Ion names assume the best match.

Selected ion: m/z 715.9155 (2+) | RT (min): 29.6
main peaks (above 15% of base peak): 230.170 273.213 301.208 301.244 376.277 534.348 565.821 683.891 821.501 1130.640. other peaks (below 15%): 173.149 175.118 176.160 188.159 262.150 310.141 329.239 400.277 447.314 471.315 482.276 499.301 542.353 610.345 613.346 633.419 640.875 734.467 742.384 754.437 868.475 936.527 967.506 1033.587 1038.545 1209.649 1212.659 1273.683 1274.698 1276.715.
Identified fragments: y(1) at 376.277 | y(2) at 447.314 | y(3) at 534.348 | y(4) at 633.419 | y(5) at 734.467 | y(6) at 821.501 | y(7) at 936.527 | y(8) at 1033.587 | y(9) at 1130.640 | y(9)²⁺ at 565.821 | b(1) at 301.208 | b(4) at 610.345 | a(1) at 273.213 | internal-PPD at 310.141 | whole tag at 230.170
Top candidate: [TMT6plex]-APPDSTVSAK[TMT6plex]
P(correct): 0.99
Other candidates: none
PTMs: a TMT 6/10/11-plex tag on the N-terminus and a TMT 6/10/11-plex tag on K10
Formula: C57[13C]8H109N13[15N]2O20
Theoretical neutral mass: 1429.8182 Da
Cleavages seen: 9 of 9
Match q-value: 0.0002

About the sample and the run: The study covers Homo sapiens and Mus musculus. Conditions of this sample: method: TMT isobaric labelling, high pH reversed-phase fractionation, nanoLC-MS/MS DDA; fraction: fraction 10. Enzyme: trypsin. Fragmentation type: HCD.